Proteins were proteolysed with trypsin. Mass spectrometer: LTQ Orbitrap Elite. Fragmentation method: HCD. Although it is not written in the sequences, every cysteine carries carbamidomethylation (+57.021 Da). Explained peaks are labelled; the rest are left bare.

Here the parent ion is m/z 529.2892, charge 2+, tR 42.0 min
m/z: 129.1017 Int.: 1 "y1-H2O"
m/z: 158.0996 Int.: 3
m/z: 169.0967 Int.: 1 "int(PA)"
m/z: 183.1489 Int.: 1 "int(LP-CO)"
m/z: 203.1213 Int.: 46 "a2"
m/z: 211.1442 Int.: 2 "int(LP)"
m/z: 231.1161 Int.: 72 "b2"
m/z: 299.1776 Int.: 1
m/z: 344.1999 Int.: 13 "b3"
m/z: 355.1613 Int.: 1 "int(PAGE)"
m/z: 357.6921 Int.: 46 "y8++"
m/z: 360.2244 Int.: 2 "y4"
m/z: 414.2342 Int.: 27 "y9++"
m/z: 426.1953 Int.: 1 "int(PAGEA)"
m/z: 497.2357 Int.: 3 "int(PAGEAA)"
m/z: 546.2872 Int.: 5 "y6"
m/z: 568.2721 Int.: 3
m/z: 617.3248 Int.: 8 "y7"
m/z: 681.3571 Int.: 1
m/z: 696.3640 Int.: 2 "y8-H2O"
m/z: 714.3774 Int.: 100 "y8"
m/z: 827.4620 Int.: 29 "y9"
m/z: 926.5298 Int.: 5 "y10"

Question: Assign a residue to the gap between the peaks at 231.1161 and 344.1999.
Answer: With a residue mass of 113.0841, leucine or isoleucine (L/I) matches the gap of 113.0838.

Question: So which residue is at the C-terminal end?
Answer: Lysine, i.e. K.

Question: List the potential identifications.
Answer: MVLPAGEAAAK
Confidence: 99%

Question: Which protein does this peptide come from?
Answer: Large ribosomal subunit protein eL6 (rpl6, P79071), residues 16 to 26.

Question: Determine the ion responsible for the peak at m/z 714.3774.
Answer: At m/z 714.3774 the ion is y8, which denotes the last 8 residues (PAGEAAAK), charge 1+.

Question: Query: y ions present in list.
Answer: y4, y6, y7, y8, y9 and y10.

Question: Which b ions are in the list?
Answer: b2 and b3.